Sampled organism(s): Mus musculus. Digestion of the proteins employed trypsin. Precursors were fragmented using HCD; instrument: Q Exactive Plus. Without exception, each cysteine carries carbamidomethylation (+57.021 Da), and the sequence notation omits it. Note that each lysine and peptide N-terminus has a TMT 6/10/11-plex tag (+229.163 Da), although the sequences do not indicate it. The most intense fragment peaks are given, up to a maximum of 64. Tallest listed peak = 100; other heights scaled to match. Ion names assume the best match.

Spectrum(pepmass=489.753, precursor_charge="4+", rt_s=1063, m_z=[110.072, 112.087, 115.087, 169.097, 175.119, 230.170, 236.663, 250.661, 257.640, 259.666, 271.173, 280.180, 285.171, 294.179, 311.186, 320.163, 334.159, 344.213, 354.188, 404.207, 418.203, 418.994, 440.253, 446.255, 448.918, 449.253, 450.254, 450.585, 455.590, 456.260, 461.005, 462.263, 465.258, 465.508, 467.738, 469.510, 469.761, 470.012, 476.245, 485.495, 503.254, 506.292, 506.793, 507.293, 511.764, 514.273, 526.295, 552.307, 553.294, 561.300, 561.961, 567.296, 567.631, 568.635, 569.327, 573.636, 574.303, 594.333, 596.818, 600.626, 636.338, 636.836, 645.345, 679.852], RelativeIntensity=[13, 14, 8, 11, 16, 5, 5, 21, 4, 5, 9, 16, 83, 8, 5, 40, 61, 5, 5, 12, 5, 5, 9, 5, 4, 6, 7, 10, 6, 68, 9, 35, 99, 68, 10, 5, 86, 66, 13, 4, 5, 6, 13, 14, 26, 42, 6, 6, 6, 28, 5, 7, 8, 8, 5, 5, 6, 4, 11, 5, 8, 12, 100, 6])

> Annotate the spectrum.
imm. H at 110.072 | imm. R-NH3 at 112.087 | int PA at 169.097 | y1 at 175.119 | tag ion at 230.170 | b3++ at 250.661 | y6++ at 257.640 | b4-H3PO4++ at 285.171 | b4++ at 334.159 | b2 at 344.213 | b6++ at 418.203 | prec-H3PO4++++ at 465.258 | prec-H3PO4++++ isotope at 465.508 | b7++ at 467.738 | y10++ at 476.245 | prec-NH3++++ at 485.495 | b8++ at 503.254 | y11++ at 511.764 | y6 at 514.273 | b10-H3PO4++ at 526.295 | y12++ at 561.300 | y13++ at 596.818 | y14-H2O++ at 636.338 | y14-NH3++ at 636.836 | y14++ at 645.345 | y15-H3PO4++ at 679.852

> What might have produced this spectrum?
- GGRS(ph)PAVASGHRPGAGGR, very high

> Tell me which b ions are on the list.
b2, b3, b4, b6, b7 and b8.